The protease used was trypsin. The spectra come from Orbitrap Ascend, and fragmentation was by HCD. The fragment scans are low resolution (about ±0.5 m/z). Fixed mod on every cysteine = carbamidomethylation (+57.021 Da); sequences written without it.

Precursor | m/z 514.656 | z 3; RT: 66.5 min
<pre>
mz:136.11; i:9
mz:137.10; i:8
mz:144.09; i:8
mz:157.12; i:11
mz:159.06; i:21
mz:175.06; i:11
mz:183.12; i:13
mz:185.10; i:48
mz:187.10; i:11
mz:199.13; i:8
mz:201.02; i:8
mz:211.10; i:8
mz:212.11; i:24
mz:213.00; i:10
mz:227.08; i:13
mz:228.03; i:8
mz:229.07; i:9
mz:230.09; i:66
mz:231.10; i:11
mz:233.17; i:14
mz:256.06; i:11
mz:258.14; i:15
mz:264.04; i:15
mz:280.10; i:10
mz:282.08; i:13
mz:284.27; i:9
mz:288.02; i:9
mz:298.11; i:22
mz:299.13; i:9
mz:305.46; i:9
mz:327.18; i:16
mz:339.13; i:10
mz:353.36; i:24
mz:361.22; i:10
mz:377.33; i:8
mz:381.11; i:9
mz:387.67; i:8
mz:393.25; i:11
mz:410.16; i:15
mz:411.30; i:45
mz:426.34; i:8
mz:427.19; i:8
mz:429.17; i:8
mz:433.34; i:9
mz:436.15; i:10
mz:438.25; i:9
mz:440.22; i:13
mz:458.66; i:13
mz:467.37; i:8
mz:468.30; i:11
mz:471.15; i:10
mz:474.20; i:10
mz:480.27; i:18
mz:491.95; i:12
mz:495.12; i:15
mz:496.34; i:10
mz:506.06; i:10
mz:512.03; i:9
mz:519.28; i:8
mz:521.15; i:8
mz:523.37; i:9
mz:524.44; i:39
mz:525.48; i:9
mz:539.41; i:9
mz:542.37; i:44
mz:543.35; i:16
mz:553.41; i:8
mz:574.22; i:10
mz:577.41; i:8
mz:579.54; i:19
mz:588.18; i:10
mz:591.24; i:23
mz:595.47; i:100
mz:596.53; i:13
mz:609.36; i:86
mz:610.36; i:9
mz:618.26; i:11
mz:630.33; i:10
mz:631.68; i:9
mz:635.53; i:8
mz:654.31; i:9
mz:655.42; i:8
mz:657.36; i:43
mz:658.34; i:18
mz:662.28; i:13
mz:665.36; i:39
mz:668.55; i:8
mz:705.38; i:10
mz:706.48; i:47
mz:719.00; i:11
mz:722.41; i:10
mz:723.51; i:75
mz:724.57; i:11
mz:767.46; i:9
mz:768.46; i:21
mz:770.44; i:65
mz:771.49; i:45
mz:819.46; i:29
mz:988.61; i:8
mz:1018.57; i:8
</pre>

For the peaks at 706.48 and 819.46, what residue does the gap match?
Between the peaks lies a gap of 112.98, matching leucine or isoleucine (L/I), for which the residue mass is 113.08.

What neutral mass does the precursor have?
First m/z − 1.00728, then × 3: 1540.946 Da.

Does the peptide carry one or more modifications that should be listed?
Yes, the peptide has a heavy SILAC label on K1 and a heavy SILAC label on R13.

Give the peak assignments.
185.10: y1 +R[Label:13C(6)15N(4)], 411.30: y3 +LI, 524.44: y4 +I, 595.47: y5 +A, 723.51: y6 +Q, 467.37: y8^2 +PL, 480.27: b4, 609.36: b5 +E, 706.48: b6 +P, 819.46: b7 +L, 474.20: b8^2 +Q, 1018.57: b9 +A, 393.25: y3-H2O, 577.41: y5-H2O, 233.17: b2-NH3, 525.48: y4+i, 596.53: y5+i, 610.36: b5+i, 724.57: y6+i

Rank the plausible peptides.
K[Label:13C(6)15N(2)]LMVEPLQAILIR[Label:13C(6)15N(4)] [99%]

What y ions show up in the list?
y1, y3, y4, y5, y6 and y8.

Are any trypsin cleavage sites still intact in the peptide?
No.

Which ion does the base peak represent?
The peak at m/z 595.47 is the ion y5, which here means the last 5 residues (AILIR), charge 1+.